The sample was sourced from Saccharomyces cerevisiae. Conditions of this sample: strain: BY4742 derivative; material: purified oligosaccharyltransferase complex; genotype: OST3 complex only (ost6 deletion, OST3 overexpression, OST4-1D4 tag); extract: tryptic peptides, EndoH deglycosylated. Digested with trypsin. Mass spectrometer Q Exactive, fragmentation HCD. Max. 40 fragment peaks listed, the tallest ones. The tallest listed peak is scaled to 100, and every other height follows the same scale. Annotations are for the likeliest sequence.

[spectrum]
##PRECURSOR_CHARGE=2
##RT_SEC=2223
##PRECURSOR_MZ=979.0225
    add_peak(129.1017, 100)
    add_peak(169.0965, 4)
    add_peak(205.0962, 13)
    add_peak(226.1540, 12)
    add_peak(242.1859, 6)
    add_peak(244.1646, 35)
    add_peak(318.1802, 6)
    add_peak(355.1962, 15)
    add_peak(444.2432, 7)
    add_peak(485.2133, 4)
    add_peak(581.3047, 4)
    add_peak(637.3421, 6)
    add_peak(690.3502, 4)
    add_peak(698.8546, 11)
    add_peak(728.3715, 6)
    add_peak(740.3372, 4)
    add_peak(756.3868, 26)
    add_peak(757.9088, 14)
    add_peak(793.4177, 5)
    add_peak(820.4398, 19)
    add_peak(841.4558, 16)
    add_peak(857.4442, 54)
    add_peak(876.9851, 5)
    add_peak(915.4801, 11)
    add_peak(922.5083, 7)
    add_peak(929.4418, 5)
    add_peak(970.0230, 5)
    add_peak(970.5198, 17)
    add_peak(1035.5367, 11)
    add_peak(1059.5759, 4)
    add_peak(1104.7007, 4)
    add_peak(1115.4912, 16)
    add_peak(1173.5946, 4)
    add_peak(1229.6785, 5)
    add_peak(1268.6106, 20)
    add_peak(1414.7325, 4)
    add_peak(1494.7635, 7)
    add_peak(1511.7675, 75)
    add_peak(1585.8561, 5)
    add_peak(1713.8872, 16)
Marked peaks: {"129.1017": "y1-H2O", "205.0962": "b2", "226.1540": "y2-H2O", "242.1859": "internal IK", "244.1646": "y2", "318.1802": "b3", "355.1962": "y3-H2O", "444.2432": "y4", "485.2133": "internal FHAE", "581.3047": "y5", "698.8546": "y11-H2O++", "728.3715": "y6", "756.3868": "y12++", "820.4398": "y13++", "841.4558": "y7", "857.4442": "b14++", "876.9851": "y14++", "922.5083": "b8", "970.0230": "p-H2O++", "970.5198": "p-NH3++", "1035.5367": "y8", "1229.6785": "b10", "1414.7325": "y11", "1494.7635": "y12-NH3", "1511.7675": "y12", "1713.8872": "b14"}
First choice: FGIKPEIHH[Carbamidomethyl]IFHAEPK
Estimated confidence: moderate
Observed mass: 1956.030 Da